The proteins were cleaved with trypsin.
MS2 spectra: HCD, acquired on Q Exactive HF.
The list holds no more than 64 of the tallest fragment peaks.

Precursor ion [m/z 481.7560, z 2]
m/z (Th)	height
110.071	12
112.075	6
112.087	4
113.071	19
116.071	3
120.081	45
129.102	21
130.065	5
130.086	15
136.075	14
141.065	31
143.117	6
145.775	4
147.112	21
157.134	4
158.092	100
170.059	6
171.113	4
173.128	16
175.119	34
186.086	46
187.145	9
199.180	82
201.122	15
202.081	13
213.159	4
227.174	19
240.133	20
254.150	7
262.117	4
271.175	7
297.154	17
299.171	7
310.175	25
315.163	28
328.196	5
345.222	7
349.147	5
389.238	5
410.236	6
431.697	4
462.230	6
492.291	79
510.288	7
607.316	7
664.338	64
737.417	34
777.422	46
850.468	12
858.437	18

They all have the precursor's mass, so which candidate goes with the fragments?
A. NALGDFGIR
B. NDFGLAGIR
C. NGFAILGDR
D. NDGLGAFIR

NALGDFGIR, candidate A.

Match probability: 99%
Identified fragments:
175.119 y1 +R
345.222 y3 +GI
492.291 y4 +F
607.316 y5 +D
664.338 y6 +G
777.422 y7 +L
186.086 b2 +NA
299.171 b3 +L
328.196 y3-NH3
158.092 a2
271.175 a3
143.117 internal LG-CO
171.113 internal LG
112.087 imm. R-NH3
120.081 imm. F